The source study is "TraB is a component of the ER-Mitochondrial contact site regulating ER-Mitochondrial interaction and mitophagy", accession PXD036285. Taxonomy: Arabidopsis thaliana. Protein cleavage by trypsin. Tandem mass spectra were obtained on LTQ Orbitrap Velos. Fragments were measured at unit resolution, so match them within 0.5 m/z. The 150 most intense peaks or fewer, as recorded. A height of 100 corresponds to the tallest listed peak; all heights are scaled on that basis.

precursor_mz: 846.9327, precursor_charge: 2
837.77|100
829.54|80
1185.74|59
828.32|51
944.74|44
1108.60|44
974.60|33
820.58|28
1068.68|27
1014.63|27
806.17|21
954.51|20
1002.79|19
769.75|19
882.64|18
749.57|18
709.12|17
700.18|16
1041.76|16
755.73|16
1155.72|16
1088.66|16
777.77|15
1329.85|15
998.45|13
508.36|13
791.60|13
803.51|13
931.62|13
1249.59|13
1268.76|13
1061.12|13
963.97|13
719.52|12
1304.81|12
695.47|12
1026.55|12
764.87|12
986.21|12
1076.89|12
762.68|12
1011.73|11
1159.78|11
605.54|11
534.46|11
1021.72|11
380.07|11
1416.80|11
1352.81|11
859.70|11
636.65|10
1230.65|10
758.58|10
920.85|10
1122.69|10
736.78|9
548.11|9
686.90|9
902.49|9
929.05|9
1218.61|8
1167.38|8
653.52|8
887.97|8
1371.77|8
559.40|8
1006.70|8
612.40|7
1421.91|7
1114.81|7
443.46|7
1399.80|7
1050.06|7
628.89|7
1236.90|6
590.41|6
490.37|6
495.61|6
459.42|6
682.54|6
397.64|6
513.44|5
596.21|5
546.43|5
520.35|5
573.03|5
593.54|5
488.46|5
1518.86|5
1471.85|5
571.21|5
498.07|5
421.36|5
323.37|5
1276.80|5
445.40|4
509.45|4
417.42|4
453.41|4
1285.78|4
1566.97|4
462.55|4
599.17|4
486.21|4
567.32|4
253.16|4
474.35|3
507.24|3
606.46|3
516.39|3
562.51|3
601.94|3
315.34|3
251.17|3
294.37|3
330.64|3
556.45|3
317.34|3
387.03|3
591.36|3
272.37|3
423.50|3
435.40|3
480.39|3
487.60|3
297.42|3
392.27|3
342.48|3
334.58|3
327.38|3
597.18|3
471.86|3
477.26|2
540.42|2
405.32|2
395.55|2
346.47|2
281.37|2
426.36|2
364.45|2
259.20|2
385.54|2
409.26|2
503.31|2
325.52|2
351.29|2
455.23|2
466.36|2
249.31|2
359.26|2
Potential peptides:
1. YLSGSPNPDLDLVFR | 99%
Modifications: none | Calculated monoisotopic mass: 1691.8519 Da | Explained intensity: 26% | Bonds covered: 9 of 14 | Precursor neutral mass: 1691.851 Da | Residues whose order the peaks leave open: Y1-L2, G4-S5, P8-D9, L10-D11, L12-V13
Peak identities: 837.77 prec-H2O++, 1185.74 y10+, 974.60 y8+, 709.12 y13++, 1088.66 y9+, 1329.85 y12+, 508.36 b5+, 931.62 b9+, 719.52 b7+, 1026.55 b10-H2O+, 762.68 y6+, 1159.78 b11+, 605.54 b6+, 534.46 y4+, 1416.80 y13+, 1371.77 b13+, 1399.80 y13-NH3+, 490.37 b5-H2O+, 1518.86 b14+, 509.45 b5+ isotope, 606.46 b6+ isotope, 516.39 y4-H2O+, 480.39 a5+, 364.45 b3+, 259.20 b2-H2O+, 249.31 a2+